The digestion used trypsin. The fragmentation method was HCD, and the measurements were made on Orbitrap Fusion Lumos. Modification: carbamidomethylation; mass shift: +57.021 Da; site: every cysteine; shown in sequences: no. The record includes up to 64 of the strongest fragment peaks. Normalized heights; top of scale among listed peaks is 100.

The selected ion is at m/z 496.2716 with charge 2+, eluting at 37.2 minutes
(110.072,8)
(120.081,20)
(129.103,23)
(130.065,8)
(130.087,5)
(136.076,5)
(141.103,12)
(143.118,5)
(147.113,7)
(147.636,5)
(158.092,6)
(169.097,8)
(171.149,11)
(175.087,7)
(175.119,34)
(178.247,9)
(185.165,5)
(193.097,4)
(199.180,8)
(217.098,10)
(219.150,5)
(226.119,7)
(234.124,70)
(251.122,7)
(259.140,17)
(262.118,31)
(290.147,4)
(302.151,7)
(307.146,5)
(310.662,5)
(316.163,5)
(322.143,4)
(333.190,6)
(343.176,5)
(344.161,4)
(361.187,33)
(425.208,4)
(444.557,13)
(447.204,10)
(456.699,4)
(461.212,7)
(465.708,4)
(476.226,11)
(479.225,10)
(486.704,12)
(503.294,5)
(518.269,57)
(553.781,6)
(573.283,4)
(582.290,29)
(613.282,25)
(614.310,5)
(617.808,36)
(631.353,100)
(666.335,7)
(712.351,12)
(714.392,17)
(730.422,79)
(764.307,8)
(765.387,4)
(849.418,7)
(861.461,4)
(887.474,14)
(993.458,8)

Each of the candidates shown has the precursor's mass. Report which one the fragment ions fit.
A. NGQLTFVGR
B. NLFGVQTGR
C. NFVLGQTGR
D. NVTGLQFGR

Which one? C, NFVLGQTGR.

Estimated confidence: high
Fragment matches: immonium F = 120.081, y1-NH3 = 158.092, y1 = 175.119, a2 = 234.124, y5-NH3^2 = 251.122, b2 = 262.118, y3-NH3 = 316.163, y3 = 333.190, b3-H2O = 343.176, b3-NH3 = 344.161, b3 = 361.187, y5 = 518.269, y6 = 631.353, y7 = 730.422
Probably mixed in: GVPAGLGSHVHWDR (3+), giving y2 = 290.147, y3 = 476.226, y4 = 613.282, y5 = 712.351, y6 = 849.418